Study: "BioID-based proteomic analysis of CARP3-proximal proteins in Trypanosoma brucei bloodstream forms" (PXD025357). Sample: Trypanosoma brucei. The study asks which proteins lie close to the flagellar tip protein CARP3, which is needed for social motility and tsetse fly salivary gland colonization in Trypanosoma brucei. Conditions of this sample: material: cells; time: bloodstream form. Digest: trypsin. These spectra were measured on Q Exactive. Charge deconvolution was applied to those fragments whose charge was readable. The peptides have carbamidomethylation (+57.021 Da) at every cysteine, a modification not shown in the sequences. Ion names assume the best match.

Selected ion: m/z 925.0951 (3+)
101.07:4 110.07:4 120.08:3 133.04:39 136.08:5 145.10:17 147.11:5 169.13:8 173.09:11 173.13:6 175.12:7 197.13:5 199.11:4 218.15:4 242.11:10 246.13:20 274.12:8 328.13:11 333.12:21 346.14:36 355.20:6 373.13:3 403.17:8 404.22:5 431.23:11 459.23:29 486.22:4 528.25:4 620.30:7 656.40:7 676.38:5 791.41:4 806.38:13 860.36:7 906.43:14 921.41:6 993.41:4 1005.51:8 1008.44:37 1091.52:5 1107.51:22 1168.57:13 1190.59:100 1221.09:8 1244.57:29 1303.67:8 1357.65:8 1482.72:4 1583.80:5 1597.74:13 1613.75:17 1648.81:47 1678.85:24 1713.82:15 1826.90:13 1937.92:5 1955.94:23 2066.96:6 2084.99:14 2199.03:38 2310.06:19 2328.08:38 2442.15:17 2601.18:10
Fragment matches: 175.12 = y1; 404.22 = y3; 620.30 = y5; 806.38 = y6; 921.41 = y7; 1008.44 = y8; 1107.51 = y9; 1244.57 = y10; 1357.65 = y11; 1713.82 = y14; 1826.90 = y15; 1955.94 = y16; 2084.99 = y17; 2199.03 = y18; 2328.08 = y19; 1221.09 = y20++; 2601.18 = y21; 173.09 = b2; 333.12 = b3; 1597.74 = y13-NH3; 1937.92 = y16-H2O; 2310.06 = y19-H2O; 145.10 = a2; 246.13 = internal CL-CO; 274.12 = internal CL; 373.13 = internal ENE; 403.17 = internal CLE; 486.22 = internal LENE; 101.07 = Q immonium; 110.07 = H immonium; 133.04 = C(cam) immonium
Proposed sequence: TACLENEELVQELHVSDWSETQR - firm, 99%
Modified residues: only the fixed ones
Molecular formula: C116H181N33O44S
Calculated monoisotopic mass: 2772.2661 Da
Mass error: -0.9 ppm
Share of listed intensity explained: 52%
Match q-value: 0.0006
Taxon: Trypanosoma brucei